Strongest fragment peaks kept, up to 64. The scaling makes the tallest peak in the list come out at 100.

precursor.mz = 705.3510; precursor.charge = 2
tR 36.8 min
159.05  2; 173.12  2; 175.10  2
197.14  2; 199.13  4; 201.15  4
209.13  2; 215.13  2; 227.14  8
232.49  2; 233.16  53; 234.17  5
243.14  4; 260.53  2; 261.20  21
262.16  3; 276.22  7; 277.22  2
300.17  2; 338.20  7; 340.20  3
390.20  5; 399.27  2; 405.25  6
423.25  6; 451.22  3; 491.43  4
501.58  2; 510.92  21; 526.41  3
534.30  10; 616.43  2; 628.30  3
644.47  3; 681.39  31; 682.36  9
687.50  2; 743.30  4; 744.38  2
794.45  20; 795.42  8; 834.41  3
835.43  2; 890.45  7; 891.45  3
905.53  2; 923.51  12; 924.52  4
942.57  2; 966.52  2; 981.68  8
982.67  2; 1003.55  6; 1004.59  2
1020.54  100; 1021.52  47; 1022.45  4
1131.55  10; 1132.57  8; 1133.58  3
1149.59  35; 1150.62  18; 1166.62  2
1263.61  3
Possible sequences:
#1 FIEPEIFEETR (prob. 0.99)
Mods: none
Formula: C65H96N14O21
Calculated mass: 1408.6874 Da
Cleavages seen: 9 of 10
Observed mass: 1408.687 Da
Order taken from the database: F1-I2
What each peak is: 175.10 (y1) | 276.22 (y2) | 405.25 (y3) | 534.30 (y4) | 681.39 (y5) | 794.45 (y6) | 923.51 (y7) | 1020.54 (y8) | 510.92 (y8²⁺) | 1149.59 (y9) | 261.20 (b2) | 390.20 (b3) | 616.43 (b5) | 905.53 (y7-H2O) | 1003.55 (y8-NH3) | 1131.55 (y9-H2O) | 243.14 (b2-H2O) | 233.16 (a2) | 682.36 (y5 13C) | 795.42 (y6 13C) | 924.52 (y7 13C) | 1004.59 (y8-NH3 13C) | 1021.52 (y8 13C) | 1150.62 (y9 13C)

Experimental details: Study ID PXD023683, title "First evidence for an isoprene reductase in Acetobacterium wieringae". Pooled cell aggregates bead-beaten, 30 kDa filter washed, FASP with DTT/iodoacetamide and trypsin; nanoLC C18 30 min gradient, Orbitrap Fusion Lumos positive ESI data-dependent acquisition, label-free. Experimental condition: organism: enrichment culture (Acetobacterium wieringae and Comamonas sp.); material: cells; medium: H2/bicarbonate minimal medium; treatment: no isoprene; time: 10 days. Proteolysis was carried out with trypsin. Mass spectrometer Orbitrap Fusion Lumos, fragmentation HCD. Fragments were measured at unit resolution, so match them within 0.5 m/z.